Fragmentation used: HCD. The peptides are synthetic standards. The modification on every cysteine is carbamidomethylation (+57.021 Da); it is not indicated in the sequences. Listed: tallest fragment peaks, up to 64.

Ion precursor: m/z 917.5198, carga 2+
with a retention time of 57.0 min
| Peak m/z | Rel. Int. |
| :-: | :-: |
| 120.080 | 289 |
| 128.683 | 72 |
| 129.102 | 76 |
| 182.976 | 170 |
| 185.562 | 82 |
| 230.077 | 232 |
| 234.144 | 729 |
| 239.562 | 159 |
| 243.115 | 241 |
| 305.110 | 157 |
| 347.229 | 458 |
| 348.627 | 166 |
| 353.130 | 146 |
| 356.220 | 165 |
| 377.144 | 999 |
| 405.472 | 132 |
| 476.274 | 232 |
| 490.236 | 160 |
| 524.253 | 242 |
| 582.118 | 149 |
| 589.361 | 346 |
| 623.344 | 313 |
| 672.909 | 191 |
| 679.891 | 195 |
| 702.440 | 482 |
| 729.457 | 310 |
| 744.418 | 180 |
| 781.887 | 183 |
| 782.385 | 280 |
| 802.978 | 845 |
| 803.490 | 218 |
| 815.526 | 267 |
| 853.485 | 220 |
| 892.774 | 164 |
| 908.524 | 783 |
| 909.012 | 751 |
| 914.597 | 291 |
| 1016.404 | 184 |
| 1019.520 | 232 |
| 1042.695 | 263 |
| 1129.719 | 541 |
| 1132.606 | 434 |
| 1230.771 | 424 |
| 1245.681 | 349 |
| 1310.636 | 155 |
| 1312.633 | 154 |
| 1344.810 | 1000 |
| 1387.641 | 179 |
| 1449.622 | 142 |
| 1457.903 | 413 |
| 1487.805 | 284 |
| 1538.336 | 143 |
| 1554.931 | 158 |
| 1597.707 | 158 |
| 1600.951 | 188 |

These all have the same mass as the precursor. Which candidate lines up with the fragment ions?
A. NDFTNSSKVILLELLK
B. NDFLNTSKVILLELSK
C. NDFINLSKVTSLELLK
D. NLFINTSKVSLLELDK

Option B: NDFLNTSKVILLELSK. Count the b and y ions that match: 5 for A, 25 for B, 12 for C and 0 for D.

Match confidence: 99%
Annotated peaks: 120.080 is F immonium, 129.102 is y1-H2O, 230.077 is b2, 234.144 is y2, 347.229 is y3, 356.220 is internal LLE, 377.144 is b3, 476.274 is y4, 490.236 is b4, 589.361 is y5, 623.344 is b11 2+, 672.909 is y12 2+, 679.891 is b12 2+, 702.440 is y6, 729.457 is y13 2+, 744.418 is b13 2+, 802.978 is y14 2+, 815.526 is y7, 908.524 is parent-H2O 2+, 909.012 is parent-NH3 2+, 914.597 is y8, 1019.520 is b9, 1042.695 is y9, 1129.719 is y10, 1132.606 is b10, 1230.771 is y11, 1245.681 is b11, 1344.810 is y12, 1457.903 is y13, 1487.805 is b13